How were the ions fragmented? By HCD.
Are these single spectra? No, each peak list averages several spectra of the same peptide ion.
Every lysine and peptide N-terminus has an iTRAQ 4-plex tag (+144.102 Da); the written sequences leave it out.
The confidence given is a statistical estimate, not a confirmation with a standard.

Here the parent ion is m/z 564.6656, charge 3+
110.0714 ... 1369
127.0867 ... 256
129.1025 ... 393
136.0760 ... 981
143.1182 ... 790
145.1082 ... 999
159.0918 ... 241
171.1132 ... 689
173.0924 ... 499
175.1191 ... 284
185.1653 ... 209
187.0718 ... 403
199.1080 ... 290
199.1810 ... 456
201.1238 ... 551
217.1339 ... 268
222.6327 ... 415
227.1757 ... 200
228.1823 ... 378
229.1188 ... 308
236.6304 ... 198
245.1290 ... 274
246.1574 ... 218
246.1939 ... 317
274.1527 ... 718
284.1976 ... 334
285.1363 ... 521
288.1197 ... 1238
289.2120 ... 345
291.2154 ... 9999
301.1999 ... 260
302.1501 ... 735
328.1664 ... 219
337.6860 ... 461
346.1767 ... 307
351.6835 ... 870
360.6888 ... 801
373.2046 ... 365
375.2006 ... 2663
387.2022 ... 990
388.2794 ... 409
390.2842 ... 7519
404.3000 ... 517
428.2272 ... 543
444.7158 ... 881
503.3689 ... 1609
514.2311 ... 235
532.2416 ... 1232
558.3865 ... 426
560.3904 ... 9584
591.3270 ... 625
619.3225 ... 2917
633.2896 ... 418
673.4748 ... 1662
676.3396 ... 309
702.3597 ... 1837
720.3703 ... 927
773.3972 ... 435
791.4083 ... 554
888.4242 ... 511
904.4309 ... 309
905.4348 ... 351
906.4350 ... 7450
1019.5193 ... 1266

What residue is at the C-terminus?
That is lysine (K).

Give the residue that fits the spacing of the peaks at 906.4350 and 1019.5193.
Gap 113.0843: leucine or isoleucine (L/I), residue mass 113.0841.

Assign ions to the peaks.
291.2154 y1 +K | 390.2842 y2 +V | 503.3689 y3 +I | 560.3904 y4 +G | 673.4748 y5 +I | 274.1527 b1 +E | 375.2006 b2 +T | 619.3225 b4 +PF | 720.3703 b5 +T | 791.4083 b6 +A | 906.4350 b7 +D | 1019.5193 b8 +L | 702.3597 b5-H2O | 773.3972 b6-H2O | 888.4242 b7-H2O | 246.1574 a1 | 591.3270 a4 | 143.1182 internal IG-CO | 171.1132 internal IG | 173.0924 internal TA | 187.0718 internal AD | 199.1080 internal TP | 199.1810 internal LI-CO | 201.1238 internal DL-CO | 217.1339 internal PF-CO | 227.1757 internal LI | 229.1188 internal DL | 245.1290 internal PF | 284.1976 internal LIG | 288.1197 internal TAD | 328.1664 internal TPF-H2O | 346.1767 internal TPF | 532.2416 internal PFTAD | 145.1082 intact tag

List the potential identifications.
ETPFTADLIGIVK
Conf.: 99%

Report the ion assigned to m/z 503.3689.
That peak, m/z 503.3689, is y3: the last 3 residues (IVK), charge 1+.

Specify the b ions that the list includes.
b1, b2, b4, b5, b6, b7 and b8.